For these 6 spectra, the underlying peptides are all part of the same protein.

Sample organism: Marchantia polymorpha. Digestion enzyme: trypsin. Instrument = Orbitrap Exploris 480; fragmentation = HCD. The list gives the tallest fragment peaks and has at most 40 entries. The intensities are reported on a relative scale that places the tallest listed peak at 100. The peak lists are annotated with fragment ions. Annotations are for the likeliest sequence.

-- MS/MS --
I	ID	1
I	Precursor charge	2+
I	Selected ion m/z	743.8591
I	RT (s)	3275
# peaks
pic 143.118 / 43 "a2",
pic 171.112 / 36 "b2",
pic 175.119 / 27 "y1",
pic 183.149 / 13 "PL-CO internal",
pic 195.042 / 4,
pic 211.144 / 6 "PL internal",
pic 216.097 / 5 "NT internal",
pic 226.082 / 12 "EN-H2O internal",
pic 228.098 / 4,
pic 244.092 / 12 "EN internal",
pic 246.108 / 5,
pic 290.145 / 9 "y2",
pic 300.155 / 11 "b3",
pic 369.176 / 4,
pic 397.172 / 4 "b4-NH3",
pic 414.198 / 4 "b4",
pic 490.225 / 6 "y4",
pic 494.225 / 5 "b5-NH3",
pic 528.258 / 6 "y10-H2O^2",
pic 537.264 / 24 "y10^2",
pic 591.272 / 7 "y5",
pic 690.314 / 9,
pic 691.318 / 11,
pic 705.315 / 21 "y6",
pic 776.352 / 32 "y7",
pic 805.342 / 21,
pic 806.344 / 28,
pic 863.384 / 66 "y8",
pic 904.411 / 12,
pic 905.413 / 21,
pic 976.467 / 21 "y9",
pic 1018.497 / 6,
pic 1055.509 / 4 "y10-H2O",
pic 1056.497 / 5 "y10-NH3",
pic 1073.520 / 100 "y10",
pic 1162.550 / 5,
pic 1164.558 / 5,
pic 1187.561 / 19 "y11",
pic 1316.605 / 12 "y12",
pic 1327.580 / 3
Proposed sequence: AVENPLSANTAEDR [99%]

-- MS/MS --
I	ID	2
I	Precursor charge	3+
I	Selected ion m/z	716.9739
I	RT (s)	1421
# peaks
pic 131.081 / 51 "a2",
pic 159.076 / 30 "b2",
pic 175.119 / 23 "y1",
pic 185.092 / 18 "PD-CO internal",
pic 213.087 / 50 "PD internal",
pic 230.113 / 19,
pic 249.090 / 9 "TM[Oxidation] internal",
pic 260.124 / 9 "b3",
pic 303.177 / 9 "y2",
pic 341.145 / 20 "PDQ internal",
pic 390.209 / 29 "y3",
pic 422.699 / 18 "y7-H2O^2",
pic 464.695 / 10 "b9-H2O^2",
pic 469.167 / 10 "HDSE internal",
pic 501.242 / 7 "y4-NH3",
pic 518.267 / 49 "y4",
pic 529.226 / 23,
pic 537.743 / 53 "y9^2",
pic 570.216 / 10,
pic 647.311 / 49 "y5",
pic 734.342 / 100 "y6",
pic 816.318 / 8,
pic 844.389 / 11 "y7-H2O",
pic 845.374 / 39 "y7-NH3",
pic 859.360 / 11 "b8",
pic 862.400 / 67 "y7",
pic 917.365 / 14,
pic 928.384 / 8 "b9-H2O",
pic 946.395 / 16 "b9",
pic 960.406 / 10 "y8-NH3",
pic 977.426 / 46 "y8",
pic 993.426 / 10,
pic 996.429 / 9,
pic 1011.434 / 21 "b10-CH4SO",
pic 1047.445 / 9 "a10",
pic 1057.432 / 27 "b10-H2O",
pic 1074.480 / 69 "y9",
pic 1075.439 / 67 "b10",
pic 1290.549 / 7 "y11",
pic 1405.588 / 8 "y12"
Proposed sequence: SATM[Oxidation]VTHDSEPDQSEQSQR [99%]

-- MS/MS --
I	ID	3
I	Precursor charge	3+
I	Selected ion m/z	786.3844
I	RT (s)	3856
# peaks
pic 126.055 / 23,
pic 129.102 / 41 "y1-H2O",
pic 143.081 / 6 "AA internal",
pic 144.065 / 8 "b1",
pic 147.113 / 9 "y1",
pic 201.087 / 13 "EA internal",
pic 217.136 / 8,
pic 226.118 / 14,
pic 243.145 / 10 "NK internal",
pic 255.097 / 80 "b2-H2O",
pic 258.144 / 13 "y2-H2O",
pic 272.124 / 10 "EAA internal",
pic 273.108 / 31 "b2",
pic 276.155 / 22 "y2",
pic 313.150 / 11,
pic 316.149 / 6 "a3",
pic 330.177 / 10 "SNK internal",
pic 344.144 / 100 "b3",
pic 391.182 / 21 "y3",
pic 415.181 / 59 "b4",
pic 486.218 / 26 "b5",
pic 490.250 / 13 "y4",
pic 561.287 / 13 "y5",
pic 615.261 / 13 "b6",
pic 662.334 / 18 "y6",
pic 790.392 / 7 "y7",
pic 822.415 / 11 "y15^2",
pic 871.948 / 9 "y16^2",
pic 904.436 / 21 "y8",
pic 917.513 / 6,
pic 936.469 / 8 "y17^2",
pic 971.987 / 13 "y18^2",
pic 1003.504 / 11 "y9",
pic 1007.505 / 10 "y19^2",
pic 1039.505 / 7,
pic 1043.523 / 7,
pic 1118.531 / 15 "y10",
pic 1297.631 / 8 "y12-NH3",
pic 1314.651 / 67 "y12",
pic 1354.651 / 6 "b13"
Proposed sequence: [Acetyl]-TEAAAEVSNKPVDVNQTAVDEK [99%]

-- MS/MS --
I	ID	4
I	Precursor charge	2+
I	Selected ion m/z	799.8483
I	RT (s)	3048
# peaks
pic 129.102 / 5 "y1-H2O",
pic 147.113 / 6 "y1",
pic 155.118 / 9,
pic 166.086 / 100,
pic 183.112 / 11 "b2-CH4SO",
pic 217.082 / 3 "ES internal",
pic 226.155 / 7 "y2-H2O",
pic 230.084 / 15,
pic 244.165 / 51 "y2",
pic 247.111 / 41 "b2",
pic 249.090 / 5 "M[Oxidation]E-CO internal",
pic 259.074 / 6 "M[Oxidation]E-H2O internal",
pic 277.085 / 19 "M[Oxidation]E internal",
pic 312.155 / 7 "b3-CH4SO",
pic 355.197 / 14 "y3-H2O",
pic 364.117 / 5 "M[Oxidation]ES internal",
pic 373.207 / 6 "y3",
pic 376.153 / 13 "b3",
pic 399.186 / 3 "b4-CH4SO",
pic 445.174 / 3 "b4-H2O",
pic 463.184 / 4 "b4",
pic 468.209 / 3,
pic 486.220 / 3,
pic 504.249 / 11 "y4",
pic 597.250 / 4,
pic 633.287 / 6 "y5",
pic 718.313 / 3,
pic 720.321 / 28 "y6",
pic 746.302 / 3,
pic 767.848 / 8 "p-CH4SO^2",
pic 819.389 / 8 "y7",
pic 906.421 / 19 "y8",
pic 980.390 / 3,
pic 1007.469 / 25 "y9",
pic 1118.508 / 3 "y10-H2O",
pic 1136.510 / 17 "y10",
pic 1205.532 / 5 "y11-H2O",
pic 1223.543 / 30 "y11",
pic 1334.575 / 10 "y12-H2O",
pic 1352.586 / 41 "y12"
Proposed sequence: VM[Oxidation]ESETSVSEMEPK [99%]

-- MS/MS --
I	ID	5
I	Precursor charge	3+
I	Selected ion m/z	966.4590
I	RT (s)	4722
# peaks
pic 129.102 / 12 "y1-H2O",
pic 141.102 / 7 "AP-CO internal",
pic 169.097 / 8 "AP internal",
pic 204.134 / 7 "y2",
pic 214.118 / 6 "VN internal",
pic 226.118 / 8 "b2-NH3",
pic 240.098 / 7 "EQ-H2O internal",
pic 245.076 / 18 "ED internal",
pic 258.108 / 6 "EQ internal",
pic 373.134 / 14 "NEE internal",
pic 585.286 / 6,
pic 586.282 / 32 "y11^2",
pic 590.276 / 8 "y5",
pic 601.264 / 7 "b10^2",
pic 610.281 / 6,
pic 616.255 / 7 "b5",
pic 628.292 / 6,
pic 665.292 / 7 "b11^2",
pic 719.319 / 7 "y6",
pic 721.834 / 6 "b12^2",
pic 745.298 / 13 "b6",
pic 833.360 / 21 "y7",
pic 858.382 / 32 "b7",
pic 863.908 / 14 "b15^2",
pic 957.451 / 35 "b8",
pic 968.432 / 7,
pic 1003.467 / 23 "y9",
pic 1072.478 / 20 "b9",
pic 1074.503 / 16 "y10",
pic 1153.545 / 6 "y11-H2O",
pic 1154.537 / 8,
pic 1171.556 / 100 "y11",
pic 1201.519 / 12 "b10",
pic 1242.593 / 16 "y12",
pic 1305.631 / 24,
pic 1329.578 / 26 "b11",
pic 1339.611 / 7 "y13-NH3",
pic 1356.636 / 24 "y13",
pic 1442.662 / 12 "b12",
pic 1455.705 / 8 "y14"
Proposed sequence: KNEEDEIVDEQLVNAPAGINEQEEGK [99%]

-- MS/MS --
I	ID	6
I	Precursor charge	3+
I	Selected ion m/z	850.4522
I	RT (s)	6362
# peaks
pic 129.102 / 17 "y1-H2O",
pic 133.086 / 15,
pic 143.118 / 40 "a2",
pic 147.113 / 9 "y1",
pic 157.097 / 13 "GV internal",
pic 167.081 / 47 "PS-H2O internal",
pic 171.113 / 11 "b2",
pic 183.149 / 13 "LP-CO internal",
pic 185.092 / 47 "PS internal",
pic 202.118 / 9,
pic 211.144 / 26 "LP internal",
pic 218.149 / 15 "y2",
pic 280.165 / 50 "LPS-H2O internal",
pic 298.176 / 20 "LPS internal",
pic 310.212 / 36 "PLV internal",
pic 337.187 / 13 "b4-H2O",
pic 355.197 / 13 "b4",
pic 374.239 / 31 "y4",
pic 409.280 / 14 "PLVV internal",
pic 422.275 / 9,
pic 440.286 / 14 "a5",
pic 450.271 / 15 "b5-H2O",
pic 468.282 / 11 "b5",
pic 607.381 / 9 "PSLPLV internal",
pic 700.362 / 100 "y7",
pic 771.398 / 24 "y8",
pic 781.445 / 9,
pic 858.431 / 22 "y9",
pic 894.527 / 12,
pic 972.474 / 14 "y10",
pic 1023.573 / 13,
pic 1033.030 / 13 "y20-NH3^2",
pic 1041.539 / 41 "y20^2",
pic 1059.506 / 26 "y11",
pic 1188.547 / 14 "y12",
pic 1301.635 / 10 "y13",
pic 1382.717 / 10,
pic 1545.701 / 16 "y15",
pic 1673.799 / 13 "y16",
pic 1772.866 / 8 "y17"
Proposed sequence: GLPSLPLVVKDELESNSAPNDGVAK [99%]

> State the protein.
Uncharacterized protein (AXG93_163s1270, A0A176VCA7).

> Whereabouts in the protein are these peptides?
TEAAAEVSNKPVDVNQTAVDEK (34-55), SATMVTHDSEPDQSEQSQR (151-169), KNEEDEIVDEQLVNAPAGINEQEEGK (174-199), VMESETSVSEMEPK (818-831), GLPSLPLVVKDELESNSAPNDGVAK (908-932), AVENPLSANTAEDR (1264-1277).

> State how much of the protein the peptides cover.
They cover 120 of 1384 residues (9%).